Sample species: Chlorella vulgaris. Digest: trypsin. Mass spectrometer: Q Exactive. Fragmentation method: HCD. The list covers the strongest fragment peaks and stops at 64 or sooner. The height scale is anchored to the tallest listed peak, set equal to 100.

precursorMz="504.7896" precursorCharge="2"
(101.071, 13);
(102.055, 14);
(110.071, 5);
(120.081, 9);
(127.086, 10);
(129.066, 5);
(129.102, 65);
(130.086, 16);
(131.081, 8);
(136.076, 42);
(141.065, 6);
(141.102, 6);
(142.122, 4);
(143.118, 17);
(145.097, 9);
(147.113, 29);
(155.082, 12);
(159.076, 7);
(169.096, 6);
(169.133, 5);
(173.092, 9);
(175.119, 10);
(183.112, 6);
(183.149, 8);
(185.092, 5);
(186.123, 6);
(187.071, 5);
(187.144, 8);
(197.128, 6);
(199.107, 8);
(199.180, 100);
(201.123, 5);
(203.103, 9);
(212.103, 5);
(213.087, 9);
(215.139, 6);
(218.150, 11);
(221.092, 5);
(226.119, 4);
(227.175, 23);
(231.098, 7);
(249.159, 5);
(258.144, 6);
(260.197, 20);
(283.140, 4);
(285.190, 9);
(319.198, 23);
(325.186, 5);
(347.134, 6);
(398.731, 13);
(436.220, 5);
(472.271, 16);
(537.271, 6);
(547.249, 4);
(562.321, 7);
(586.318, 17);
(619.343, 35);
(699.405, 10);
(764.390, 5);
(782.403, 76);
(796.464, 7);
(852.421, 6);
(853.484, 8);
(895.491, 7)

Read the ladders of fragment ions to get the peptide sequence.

The precursor is at m/z 504.7896, its charge is 2+, and its neutral mass is 1007.565 Da.

y fragments, read from the C-terminus, starting with one water and one proton (19.018):
y1 147.113: +128.095 = K
y2 218.150: +71.037 = A
y3 319.198: +101.048 = T
y? 562.321: +243.123 = a gap consistent with D + K, or R + S
y? 619.343: +57.022 = G
y? 782.403: +163.060 = Y
y? 895.491: +113.088 = L/I
How far from the last y ion to MH+? 113.08 = L/I

Together the steps give LLYG{243.123}TAK, with each open stretch written as its mass. Each L may be isoleucine.

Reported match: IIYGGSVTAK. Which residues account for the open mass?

The gap of 243.123 is GSV, calculated 243.122.
The peptide's calculated mass is 1007.565 Da.

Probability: 0.99
Fragment matches: y1-18 (129.102), y1-17 (130.086), Y immonium (136.076), internal TA-28 (145.097), y1 (147.113), internal TA-18 (155.082), internal TA (173.092), a2 (199.180), y2-17 (201.123), y2 (218.150), internal YG (221.092), b2 (227.175), y3 (319.198), y6 (562.321), y7 (619.343), y8-18 (764.390), y8 (782.403), y9 (895.491)